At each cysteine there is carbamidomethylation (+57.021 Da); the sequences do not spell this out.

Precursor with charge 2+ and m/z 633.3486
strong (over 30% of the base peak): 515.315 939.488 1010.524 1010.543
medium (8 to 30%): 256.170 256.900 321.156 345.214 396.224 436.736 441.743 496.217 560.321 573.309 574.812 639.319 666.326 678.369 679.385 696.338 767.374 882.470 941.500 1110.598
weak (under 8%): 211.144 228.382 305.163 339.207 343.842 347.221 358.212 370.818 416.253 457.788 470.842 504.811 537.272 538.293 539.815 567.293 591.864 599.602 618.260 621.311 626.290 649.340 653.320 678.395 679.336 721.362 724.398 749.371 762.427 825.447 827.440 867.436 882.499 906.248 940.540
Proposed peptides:
- GVVAGGFYGITPK [high]
Monoisotopic mass: 1264.6816 Da
Precursor error: +0.8 ppm
Share of listed intensity explained: 37%
Cleavages seen: 7 of 12
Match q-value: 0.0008
Source protein: Ferrichrome-iron receptor (CCNA_01856, A0A0H3C999)
Neutral mass: 1264.683 Da
Assignments: 939.488 y9; 1010.524 y10; 515.315 y5; 882.470 y8; 345.214 y3; 441.743 y8^2; 256.170 b3; 678.395 y6; 825.447 y7

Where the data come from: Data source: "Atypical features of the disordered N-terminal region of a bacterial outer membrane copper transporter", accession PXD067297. The sample material stems from Caulobacter vibrioides NA1000. Recorded for this sample: strain: NA1000; medium: PYE. Proteins were subjected to digestion with trypsin. Data were collected on timsTOF Pro.